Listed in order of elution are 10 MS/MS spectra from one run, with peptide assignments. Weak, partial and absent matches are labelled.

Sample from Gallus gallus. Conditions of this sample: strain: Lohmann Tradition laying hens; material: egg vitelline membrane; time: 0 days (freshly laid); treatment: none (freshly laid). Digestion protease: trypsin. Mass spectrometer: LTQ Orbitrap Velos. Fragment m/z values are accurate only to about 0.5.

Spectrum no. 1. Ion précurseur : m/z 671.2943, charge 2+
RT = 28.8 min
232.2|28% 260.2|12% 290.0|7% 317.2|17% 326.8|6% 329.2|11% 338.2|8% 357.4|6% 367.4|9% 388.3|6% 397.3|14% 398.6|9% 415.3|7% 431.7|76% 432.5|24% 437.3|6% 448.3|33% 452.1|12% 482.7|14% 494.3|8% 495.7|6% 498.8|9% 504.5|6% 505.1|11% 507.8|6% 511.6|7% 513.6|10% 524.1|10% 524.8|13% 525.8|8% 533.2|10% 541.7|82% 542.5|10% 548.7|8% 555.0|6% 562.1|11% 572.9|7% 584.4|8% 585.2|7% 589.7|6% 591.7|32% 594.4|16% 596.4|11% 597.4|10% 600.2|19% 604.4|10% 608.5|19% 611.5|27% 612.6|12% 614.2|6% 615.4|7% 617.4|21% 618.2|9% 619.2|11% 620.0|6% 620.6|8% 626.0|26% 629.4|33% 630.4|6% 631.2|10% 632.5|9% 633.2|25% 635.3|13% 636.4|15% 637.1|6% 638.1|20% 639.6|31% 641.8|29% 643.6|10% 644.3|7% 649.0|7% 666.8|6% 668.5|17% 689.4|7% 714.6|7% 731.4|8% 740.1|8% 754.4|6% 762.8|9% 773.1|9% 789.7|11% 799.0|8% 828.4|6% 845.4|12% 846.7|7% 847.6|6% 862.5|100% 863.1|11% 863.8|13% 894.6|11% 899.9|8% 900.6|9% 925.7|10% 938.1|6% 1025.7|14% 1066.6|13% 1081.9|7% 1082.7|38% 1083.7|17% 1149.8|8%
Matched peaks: 448.3: y3 +C(cam)IR, 611.5: y4 +Y, 668.5: y5 +G, 862.5: y6 +H(cam), 431.7: y6^2+, 1025.7: y7 +Y, 513.6: y7^2+, 1082.7: y8 +G, 541.7: y8^2+, 591.7: y9^2+ +V, 260.2: b2 +C(cam)V, 317.2: b3 +G, 731.4: b6 +YH(cam)G, 894.6: b7 +Y, 594.4: y4-17, 232.2: a2, 612.6: y4 13C, 1083.7: y8 13C
Plausible peptides:
#1 C(cam)VGYH(cam)GYC(cam)IR - 0.75

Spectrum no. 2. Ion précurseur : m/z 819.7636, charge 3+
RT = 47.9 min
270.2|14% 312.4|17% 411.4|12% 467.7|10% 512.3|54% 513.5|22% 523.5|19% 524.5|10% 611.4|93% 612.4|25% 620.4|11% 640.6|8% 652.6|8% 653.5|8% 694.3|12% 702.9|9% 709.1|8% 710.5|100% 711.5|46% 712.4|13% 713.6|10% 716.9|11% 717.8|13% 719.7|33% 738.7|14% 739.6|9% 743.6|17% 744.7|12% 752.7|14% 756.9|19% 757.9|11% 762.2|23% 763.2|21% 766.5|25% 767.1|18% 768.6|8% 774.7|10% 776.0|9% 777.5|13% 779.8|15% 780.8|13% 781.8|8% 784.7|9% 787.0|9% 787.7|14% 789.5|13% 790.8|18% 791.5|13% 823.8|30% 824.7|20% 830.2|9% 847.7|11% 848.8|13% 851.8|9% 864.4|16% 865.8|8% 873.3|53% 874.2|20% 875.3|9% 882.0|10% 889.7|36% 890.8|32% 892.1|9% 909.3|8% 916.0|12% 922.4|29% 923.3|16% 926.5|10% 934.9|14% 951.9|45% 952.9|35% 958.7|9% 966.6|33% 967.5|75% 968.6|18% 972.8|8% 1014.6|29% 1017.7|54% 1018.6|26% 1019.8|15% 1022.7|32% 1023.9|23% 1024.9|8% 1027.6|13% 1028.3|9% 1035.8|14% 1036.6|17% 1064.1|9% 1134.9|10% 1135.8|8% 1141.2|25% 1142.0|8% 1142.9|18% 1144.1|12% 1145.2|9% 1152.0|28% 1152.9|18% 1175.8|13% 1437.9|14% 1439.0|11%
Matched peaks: 312.4: y2 +HR, 411.4: y3 +V, 512.3: y4 +T, 611.4: y5 +V, 710.5: y6 +V, 823.8: y7 +L, 951.9: y8 +Q, 1022.7: y9 +A, 1152.0: y10 +E, 640.6: y11^2+ +Q, 784.7: y13^2+ +QC(cam), 967.5: y17^2+, 523.5: b6, 620.4: b7 +P, 719.7: b8 +V, 889.7: b10 +AV, 1017.7: b11 +Q, 1134.9: y10-17 or y21-18^2+, 513.5: y4 13C, 612.4: y5 13C, 711.5: y6 13C, 824.7: y7 13C, 1018.6: b11 13C, 1152.9: y10 13C
Plausible peptides:
#1 AVAGSHPVAVQC(cam)QEAQLVVTVHR picked at isotope +1 - 0.85
Mods: carbamidomethylation on C12 | Species: Gallus gallus | Residues whose order the peaks leave open: A1-H6, A9-V10, H22-R23

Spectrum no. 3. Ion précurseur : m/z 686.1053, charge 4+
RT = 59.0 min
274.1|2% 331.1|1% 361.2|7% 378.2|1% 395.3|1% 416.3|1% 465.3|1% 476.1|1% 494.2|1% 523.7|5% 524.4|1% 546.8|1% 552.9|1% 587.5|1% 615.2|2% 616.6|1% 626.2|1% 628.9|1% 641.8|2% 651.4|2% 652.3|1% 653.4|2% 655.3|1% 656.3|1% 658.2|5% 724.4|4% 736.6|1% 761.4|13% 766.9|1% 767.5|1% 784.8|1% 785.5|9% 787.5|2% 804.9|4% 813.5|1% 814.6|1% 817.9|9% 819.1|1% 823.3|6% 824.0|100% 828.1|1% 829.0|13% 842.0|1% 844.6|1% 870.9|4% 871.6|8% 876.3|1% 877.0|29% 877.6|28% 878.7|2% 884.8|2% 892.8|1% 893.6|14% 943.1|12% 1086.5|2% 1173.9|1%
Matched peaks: 523.7: y14^3+, 724.4: y19^3+, 877.0: y23^3+, 1086.5: b9, 870.9: y23-18^3+
Plausible peptides:
#1 IC(cam)GLQTK(cam)VESPQGLRDDTALNNVR - 0.45
#2 (cam)-IC(cam)GLQTKVESPQGLRDDTALNNVR - 0.15
#3 IC(cam)GLQTKVE(cam)SPQGLRDDTALNNVR - 0.10

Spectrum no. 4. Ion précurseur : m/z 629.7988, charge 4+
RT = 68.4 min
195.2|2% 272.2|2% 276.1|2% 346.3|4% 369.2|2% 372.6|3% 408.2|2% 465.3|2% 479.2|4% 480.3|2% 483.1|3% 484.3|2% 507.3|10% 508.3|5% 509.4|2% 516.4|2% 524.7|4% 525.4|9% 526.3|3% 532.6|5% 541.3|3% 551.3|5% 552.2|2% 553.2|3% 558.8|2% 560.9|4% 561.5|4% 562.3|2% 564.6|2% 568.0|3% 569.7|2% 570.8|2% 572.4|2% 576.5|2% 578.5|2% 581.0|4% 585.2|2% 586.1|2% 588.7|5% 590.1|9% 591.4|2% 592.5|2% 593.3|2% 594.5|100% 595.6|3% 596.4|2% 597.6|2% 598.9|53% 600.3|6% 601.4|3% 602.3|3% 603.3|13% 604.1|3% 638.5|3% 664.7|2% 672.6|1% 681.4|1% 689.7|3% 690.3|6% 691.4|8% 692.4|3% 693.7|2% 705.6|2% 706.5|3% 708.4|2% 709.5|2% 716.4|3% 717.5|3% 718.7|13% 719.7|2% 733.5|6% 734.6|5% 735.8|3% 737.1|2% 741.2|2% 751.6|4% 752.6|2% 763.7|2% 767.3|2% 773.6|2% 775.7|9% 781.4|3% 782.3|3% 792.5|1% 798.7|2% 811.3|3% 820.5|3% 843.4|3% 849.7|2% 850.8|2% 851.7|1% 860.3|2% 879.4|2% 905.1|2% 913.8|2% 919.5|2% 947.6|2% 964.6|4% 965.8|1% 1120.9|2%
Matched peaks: 507.3: y4, 594.5: y5 +S, 691.4: y6 +P, 820.5: y7 +E, 718.7: y13^2+, 775.7: y14^2+ +N, 811.3: y15^2+ +A, 964.6: y18^2+ +SGY, 276.1: b2 +QF, 733.5: b6, 508.3: y4 13C, 595.6: y5 13C, 692.4: y6 13C
Plausible peptides:
#1 QFC(cam)H(ox)SGYANGFALKVEPSQFGR - 0.75

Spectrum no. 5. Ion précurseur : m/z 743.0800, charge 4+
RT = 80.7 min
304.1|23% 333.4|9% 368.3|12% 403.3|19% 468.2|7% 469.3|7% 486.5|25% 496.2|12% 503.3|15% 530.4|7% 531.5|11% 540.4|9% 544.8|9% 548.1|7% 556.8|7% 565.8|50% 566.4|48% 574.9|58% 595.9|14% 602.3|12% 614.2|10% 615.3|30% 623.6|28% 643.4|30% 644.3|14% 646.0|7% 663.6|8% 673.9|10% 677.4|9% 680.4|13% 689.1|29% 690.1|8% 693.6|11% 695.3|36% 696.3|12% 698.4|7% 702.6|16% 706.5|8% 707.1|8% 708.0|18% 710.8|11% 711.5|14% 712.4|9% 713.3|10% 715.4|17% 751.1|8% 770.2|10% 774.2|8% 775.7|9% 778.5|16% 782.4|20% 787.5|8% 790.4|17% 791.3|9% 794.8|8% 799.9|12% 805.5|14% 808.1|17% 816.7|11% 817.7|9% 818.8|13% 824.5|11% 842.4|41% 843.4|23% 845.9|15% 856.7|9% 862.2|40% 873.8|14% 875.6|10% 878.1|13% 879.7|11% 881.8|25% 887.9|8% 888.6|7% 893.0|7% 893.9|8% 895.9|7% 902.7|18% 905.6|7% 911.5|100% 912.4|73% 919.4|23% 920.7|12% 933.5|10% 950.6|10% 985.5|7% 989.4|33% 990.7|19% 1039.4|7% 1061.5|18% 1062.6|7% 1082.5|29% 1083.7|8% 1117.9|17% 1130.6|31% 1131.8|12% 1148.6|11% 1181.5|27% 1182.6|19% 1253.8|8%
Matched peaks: 503.3: y5, 778.5: y7 +DC(cam), 1148.6: y11, 530.4: b5, 595.9: b10^2+, 862.2: b14^2+, 911.5: b15^2+ +V, 842.4: b22^3+, 574.9: y11^2+ or b14^3+
Plausible peptides:
#1 AKKSDC(cam)GEWQWSVC(cam)VPTN(deam)GDC(cam)GLGTR - 0.95
Mods: carbamidomethylation on C6, carbamidomethylation on C14, deamidation on N18 and carbamidomethylation on C21 | Species: Gallus gallus | Residues whose order the peaks leave open: A1-D5, C6-Q10, W11-C14, P16-G19, D20-C21, L23-R26

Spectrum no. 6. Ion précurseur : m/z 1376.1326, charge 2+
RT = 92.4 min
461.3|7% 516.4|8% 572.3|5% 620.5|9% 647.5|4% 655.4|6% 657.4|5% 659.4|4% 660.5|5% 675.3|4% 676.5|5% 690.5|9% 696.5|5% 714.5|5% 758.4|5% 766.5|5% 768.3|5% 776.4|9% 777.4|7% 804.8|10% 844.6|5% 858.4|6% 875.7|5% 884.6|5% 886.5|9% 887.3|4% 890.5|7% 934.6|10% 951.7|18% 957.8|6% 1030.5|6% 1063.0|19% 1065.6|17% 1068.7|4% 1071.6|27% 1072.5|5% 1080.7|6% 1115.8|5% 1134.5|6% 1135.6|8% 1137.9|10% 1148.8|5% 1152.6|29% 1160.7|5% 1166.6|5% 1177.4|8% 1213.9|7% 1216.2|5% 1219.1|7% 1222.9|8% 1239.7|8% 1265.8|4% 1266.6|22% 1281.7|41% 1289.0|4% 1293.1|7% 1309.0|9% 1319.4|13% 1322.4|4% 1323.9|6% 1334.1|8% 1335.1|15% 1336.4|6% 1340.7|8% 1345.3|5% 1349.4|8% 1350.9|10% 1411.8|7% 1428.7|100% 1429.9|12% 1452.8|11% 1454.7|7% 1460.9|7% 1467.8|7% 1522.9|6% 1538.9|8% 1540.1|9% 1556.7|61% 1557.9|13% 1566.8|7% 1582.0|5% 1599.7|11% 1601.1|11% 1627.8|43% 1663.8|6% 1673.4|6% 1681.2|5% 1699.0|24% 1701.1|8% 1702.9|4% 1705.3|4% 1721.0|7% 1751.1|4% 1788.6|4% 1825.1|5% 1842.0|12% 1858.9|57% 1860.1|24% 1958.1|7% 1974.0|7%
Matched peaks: 461.3: y4, 690.5: y6 +TQ, 951.7: y8 +FN, 1065.6: y9 +N, 1152.6: y10 +S, 1281.7: y11 +E, 1428.7: y12 +F, 1556.7: y13 +K, 1627.8: y14 +A, 1699.0: y15 +A, 1858.9: y16 +C(cam), 1080.7: y18^2+ +W(ox)V, 1137.9: y19^2+ +N, 1599.7: b14, 572.3: y5-17, 934.6: y8-17, 1135.6: y10-17, 1071.6: y18-18^2+, 776.4: b7-18, 1452.8: b13-18, 766.5: a7, 1429.9: y12 13C, 1557.9: y13 13C
Plausible peptides:
#1 GYSLGNW(ox)VC(cam)AAKFESNFNTQATNR - 0.65

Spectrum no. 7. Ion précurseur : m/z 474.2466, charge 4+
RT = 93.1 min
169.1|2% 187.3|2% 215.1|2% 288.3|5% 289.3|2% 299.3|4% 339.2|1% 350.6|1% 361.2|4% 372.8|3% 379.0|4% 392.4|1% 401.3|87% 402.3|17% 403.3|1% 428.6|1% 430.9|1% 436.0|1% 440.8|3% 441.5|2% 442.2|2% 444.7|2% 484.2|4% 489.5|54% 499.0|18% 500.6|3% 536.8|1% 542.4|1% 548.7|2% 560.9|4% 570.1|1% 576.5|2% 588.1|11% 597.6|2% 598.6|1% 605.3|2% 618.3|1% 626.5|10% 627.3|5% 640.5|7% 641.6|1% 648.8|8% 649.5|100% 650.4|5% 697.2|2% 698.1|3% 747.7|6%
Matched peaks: 288.3: y2 +IR, 401.3: y3 +I, 500.6: y4 +V, 299.3: y5^2+ +P, 484.2: y9^2+, 215.1: b2 +TL, 605.3: b5 +INY, 649.5: b12^2+, 698.1: b13^2+ +P, 402.3: y3 13C
Plausible peptides:
#1 TLINYDPSPASNPVIIR + an aluminium ion in place of three protons (+23.958 Da) (site open) - 0.90
Species: Gallus gallus

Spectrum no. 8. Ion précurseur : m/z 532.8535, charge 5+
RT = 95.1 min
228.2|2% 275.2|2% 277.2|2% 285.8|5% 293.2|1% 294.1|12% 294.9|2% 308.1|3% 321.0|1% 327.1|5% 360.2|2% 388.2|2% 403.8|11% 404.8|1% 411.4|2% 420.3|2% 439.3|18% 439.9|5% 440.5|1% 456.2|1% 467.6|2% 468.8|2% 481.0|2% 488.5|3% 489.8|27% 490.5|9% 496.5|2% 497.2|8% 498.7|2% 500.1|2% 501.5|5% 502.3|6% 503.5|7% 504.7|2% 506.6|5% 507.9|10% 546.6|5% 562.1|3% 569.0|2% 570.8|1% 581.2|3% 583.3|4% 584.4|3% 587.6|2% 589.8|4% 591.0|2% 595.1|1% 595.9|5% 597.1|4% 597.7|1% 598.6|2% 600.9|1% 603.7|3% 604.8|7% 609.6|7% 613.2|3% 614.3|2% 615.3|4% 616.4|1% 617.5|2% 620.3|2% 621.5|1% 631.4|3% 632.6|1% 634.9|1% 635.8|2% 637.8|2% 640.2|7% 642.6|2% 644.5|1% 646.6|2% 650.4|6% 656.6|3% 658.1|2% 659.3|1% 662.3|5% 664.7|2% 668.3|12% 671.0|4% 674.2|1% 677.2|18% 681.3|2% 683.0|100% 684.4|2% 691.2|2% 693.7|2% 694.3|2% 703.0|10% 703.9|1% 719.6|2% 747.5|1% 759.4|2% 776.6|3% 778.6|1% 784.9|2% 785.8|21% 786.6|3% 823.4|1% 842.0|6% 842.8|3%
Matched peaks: 620.3: y5, 403.8: y7^2+ +SV, 439.3: y8^2+ +A, 489.8: y9^2+ +T, 703.0: y13^2+, 683.0: y19^3+, 502.3: b4, 615.3: b5 +I, 785.8: b14^2+, 616.4: b5 13C
Plausible peptides:
#1 NLC(cam)NIPC(cam)SALLSSDITASVNC(cam)AKK, carrying an aluminium ion in place of three protons (+23.958 Da) at an undetermined site - 0.90
Species: Gallus gallus

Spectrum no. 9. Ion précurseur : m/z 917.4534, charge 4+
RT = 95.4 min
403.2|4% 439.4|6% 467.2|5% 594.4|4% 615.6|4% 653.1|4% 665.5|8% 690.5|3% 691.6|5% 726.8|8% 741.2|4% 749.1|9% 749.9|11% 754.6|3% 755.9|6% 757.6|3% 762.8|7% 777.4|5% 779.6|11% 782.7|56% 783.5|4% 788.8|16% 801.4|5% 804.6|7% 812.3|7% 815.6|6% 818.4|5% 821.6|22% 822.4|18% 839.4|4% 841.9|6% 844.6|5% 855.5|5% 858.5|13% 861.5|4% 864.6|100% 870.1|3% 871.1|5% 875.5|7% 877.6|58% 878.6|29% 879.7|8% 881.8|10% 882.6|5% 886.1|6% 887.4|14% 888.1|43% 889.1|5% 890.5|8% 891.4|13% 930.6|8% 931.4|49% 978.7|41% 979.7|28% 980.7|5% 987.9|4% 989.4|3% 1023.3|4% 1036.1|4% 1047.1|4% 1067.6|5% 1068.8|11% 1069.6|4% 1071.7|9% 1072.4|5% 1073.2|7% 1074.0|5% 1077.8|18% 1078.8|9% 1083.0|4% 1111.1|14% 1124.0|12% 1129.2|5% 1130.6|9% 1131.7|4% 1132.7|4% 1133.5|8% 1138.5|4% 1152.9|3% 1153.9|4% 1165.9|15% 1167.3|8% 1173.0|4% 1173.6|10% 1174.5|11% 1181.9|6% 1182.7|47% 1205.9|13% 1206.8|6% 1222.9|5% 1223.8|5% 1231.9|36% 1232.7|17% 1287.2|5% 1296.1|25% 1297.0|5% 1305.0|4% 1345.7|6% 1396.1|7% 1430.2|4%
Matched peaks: 665.5: y5, 877.6: y7 +PD, 978.7: y8 +T, 1077.8: y9 +V, 1205.9: y10 +Q, 987.9: y17^2+, 818.4: b8, 1133.5: b11 +N(deam)TV, 788.8: b23^3+, 1231.9: b24^2+ +V, 821.6: b24^3+, 1296.1: b25^2+ +Q, 864.6: b25^3+, 878.6: y7 13C, 979.7: y8 13C, 1078.8: y9 13C, 1206.8: y10 13C
Plausible peptides:
#1 HSSLNAAHN(deam)TVTFAAGLHEC(cam)GSVVQVTPDTLIYR - 0.60
#2 HSSLN(deam)AAHNTVTFAAGLHEC(cam)GSVVQVTPDTLIYR - 0.30
Species: Gallus gallus

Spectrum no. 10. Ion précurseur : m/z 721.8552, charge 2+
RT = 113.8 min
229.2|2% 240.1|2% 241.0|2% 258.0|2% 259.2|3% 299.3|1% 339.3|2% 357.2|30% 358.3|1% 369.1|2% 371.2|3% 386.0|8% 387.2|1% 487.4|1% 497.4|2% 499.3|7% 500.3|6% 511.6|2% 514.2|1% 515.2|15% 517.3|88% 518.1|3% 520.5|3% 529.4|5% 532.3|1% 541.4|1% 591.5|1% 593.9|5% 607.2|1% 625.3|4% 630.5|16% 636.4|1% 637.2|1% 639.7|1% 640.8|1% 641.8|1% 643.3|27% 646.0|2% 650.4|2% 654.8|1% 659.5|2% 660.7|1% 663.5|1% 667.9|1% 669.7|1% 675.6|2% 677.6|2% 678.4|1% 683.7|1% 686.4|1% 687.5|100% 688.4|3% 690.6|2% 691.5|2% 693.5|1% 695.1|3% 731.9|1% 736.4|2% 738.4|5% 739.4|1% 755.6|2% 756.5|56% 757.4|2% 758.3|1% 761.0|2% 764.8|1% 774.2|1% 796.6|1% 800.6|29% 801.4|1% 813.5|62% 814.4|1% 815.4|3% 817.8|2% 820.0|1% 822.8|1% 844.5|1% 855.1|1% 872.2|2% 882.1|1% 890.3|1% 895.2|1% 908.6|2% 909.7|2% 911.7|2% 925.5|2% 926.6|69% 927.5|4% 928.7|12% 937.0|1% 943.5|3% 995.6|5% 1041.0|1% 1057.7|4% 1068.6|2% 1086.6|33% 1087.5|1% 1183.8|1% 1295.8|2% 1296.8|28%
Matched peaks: 357.2: y3 +PLK, 517.3: y4 +C(cam), 630.5: y5 +L, 687.5: y6 +G, 800.6: y7 +L, 928.7: y8 +Q, 1057.7: y9 +E, 529.4: y9^2+, 593.9: y10^2+ +E, 515.2: b4, 643.3: b5 +Q, 756.5: b6 +L, 813.5: b7 +G, 926.6: b8 +L, 1086.6: b9 +C(cam), 1296.8: b11 +PL, 499.3: y4-18, 911.7: y8-17, 520.5: y9-18^2+, 625.3: b5-18, 738.4: b6-18, 1068.6: b9-18, 229.2: a2, 518.1: y4 13C, 688.4: y6 13C, 757.4: b6 13C, 801.4: y7 13C, 814.4: b7 13C, 927.5: b8 13C, 1087.5: b9 13C
Plausible peptides:
#1 C(pyrocam)LEEQLGLC(cam)PLK - 0.90
Mods: cyclised carbamidomethylation on C1 and carbamidomethylation on C9 | Residues whose order the peaks leave open: C1-L2, P10-L11